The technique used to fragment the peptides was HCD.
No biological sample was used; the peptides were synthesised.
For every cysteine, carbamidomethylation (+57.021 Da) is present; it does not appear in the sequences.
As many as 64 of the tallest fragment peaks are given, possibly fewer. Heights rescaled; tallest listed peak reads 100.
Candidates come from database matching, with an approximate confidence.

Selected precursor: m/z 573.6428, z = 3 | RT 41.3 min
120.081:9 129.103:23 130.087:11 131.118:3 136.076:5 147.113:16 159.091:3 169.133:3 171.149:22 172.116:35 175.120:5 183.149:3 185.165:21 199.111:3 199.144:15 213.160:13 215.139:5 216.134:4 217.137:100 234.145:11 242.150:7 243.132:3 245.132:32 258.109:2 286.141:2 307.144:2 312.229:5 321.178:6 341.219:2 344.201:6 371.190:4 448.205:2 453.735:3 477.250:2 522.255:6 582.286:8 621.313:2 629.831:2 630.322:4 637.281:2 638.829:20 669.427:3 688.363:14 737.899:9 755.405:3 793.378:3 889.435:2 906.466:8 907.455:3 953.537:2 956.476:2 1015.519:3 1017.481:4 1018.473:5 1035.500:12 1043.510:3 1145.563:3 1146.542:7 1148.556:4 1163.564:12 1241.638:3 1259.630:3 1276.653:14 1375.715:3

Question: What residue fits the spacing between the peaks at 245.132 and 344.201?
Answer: A difference of 99.069 is observed; it matches valine (V), residue mass 99.068.

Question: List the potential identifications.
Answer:
#1 MLVVLQELRDSNSSK [firm]

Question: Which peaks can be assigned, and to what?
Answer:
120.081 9 ?
129.103 23 y1-H2O
130.087 11 y1-NH3
131.118 3 ?
136.076 5 ?
147.113 16 y1
159.091 3 ?
169.133 3 ?
171.149 22 int(VV-CO)
172.116 35 ?
175.120 5 ?
183.149 3 ?
185.165 21 int(LV-CO)
199.111 3 ?
199.144 15 int(VV)
213.160 13 int(LV)
215.139 5 ?
216.134 4 y2-H2O
217.137 100 a2
234.145 11 y2
242.150 7 int(LQ)
243.132 3 ?
245.132 32 b2
258.109 2 int(QE)
286.141 2 ?
307.144 2 ?
312.229 5 int(LVV)
321.178 6 y3
341.219 2 int(VLQ)
344.201 6 b3
371.190 4 int(LQE)
448.205 2 ?
453.735 3 y8++
477.250 2 ?
522.255 6 y5
582.286 8 y10++
621.313 2 ?
629.831 2 y11-H2O++
630.322 4 y11-NH3++
637.281 2 y6
638.829 20 y11++
669.427 3 ?
688.363 14 y12++
737.899 9 y13++
755.405 3 ?
793.378 3 y7
889.435 2 y8-NH3
906.466 8 y8
907.455 3 ?
953.537 2 ?
956.476 2 ?
1015.519 3 ?
1017.481 4 ?
1018.473 5 y9-NH3
1035.500 12 y9
1043.510 3 ?
1145.563 3 y10-H2O
1146.542 7 y10-NH3
1148.556 4 ?
1163.564 12 y10
1241.638 3 ?
1259.630 3 y11-NH3
1276.653 14 y11
1375.715 3 y12

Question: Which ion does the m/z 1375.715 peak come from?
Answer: At m/z 1375.715: y12, corresponding to the last 12 residues (VLQELRDSNSSK), charge 1+.

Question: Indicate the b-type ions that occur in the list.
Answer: b2 and b3.

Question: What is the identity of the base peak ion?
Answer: The peak at m/z 217.137 belongs to a2, i.e. the first 2 residues (ML), charge 1+, minus CO.

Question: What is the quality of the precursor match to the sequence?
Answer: That is an error of +1.9 ppm, since the calculated m/z is 573.6417.